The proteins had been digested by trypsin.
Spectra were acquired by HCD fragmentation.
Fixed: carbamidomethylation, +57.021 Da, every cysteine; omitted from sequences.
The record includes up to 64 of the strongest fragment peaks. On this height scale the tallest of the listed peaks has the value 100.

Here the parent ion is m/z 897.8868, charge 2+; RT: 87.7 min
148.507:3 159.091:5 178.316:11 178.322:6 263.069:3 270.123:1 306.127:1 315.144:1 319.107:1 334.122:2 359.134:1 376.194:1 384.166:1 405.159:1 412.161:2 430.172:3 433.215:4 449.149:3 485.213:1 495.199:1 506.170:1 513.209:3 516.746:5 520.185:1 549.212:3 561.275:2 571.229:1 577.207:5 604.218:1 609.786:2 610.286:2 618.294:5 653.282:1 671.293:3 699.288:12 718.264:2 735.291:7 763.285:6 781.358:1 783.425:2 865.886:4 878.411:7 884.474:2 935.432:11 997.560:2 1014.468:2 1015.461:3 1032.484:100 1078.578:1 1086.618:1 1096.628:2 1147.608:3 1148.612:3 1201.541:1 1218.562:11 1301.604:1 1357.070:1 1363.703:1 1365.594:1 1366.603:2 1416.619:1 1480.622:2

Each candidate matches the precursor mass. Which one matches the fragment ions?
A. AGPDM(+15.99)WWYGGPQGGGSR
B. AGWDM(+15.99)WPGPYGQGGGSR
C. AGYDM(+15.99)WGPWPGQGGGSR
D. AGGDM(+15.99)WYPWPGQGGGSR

B. Matched b and y ions by option: 4 for A, 17 for B, 4 for C and 4 for D.

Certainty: 0.99
What each peak is: 376.194: y4 | 433.215: y5 | 561.275: y6 | 618.294: y7 | 781.358: y8 | 878.411: y9 | 935.432: y10 | 1032.484: y11 | 516.746: y11^2 | 1218.562: y12 | 609.786: y12^2 | 1365.594: y13 | 1480.622: y14 | 315.144: b3 | 430.172: b4 | 577.207: b5 | 763.285: b6 | 1014.468: y11-18 | 1015.461: y11-17 | 1201.541: y12-17 | 1301.604: y13-64 | 1416.619: y14-64 | 412.161: b4-18 | 513.209: b5-64 | 699.288: b6-64 | 549.212: a5 | 735.291: a6 | 865.886: precursor-64^2 | 263.069: int DM(+15.99) | 306.127: int M(+15.99)W-28 | 334.122: int M(+15.99)W | 359.134: int GWD | 449.149: int WDM(+15.99) | 506.170: int GWDM(+15.99) | 159.091: imm(W)